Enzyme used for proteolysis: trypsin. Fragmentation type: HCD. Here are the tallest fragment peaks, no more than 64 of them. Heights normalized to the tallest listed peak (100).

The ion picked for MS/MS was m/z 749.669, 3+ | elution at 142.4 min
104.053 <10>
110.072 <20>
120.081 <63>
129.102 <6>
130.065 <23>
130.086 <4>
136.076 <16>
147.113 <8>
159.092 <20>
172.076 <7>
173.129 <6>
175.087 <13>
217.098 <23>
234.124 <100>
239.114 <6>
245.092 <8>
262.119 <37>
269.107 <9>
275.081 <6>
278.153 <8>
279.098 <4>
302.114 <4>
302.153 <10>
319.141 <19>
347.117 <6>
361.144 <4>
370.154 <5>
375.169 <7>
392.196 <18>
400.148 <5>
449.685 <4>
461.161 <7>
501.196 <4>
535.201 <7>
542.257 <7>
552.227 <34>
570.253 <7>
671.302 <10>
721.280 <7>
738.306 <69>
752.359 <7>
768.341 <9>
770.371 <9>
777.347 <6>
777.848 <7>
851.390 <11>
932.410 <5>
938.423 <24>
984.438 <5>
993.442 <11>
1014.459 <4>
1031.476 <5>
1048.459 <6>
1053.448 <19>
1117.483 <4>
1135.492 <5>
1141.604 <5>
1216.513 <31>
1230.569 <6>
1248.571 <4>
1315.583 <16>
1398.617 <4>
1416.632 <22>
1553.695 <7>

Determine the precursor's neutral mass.
It comes to 2245.985 Da, via (m/z − 1.00728) × 3.

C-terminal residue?
Lysine, symbol K.

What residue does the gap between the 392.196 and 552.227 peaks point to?
Between the peaks lies a gap of 160.031, matching cysteine (C) with carbamidomethylation, for which the residue mass is 160.031.

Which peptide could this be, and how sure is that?
NFGLMMHTVYDSIWC(cam)NMK (99%)

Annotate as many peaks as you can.
234.12 → a2
738.31 → y5
120.08 → imm F
262.12 → b2
552.23 → y4
1216.51 → y9
938.42 → y7
1416.63 → y11
159.09 → imm W
110.07 → imm H
1053.45 → y8
319.14 → b3
392.20 → y3
1315.58 → y10
136.08 → imm Y
851.39 → y6
993.44 → y16++
302.15 → internal GLM
104.05 → imm M
768.34 → y12-H2O++
269.11 → internal MH
245.09 → b2-NH3
278.15 → y2
147.11 → y1
535.20 → y4-NH3
461.16 → internal WC(cam)N
777.85 → y12++ M+1
1553.70 → y12
721.28 → y5-NH3
375.17 → y3-NH3
347.12 → internal WC(cam)
129.10 → y1-H2O
275.08 → internal C(cam)N
777.35 → y12++
239.11 → internal HT
370.15 → internal MHT
400.15 → internal MMH
984.44 → y16-H2O++
1031.48 → b9
932.41 → b8
361.14 → y5-NH3++
130.09 → y1-NH3
302.11 → b3-NH3
1398.62 → y11-H2O
501.20 → internal MMHT
279.10 → internal YD
1014.46 → b9-NH3